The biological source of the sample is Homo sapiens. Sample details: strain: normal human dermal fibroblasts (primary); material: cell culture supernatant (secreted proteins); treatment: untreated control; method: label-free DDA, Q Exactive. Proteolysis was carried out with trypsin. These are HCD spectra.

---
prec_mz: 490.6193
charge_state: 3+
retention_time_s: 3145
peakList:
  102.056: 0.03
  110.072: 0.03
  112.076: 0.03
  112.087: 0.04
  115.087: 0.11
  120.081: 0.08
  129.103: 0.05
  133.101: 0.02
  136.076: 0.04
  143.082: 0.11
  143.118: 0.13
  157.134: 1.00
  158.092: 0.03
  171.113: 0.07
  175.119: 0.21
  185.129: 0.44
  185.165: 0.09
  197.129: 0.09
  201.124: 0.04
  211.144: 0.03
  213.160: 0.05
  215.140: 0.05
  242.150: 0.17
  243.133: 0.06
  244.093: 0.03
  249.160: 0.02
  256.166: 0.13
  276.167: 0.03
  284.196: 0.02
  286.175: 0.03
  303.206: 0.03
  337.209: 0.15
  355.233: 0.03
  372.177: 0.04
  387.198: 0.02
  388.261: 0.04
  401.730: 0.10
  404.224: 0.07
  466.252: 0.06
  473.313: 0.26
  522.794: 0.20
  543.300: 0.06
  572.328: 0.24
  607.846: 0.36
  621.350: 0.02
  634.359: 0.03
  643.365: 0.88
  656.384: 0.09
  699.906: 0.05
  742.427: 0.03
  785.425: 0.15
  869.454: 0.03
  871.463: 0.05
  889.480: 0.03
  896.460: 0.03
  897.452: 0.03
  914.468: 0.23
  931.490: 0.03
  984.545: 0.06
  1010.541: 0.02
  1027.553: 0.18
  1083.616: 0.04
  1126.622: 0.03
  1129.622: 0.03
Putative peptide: ALAAVLEELRQTR (0.99)
Mods: none; Monoisotopic mass: 1468.8362 Da; Intensity explained: 83%; Source protein: Pentraxin-related protein PTX3 (PTX3, P26022); Taxon: Homo sapiens; Precursor neutral mass: 1468.836 Da; Order not shown by the fragments: L9-R10
Fragment assignments:
ion	m/z
y_1	175.119
y_2	276.167
y_3	404.224
y_5 2+	337.209
y_6 2+	401.730
y_7	931.490
y_7 2+	466.252
y_8 2+	522.794
y_9 2+	572.328
y_10 2+	607.846
y_11 2+	643.365
y_12 2+	699.906
b_2	185.129
b_3	256.166
y_1-NH3	158.092
y_3-NH3	387.198
y_4-NH3	543.300
y_5-NH3	656.384
y_6-NH3	785.425
y_7-NH3	914.468
y_8-NH3	1027.553
y_9-NH3	1126.622
y_11-H2O 2+	634.359
a_2	157.134
AA-CO internal	115.087
AA internal	143.082
AV-CO internal	143.118
AV internal	171.113
VL-CO internal	185.165
VL internal	213.160
LE-CO internal	215.140
AAV internal	242.150
LE internal	243.133
AVL internal	284.196
LAAV internal	355.233
LEE internal	372.177
Imm-E	102.056
Imm-R-NH3	112.087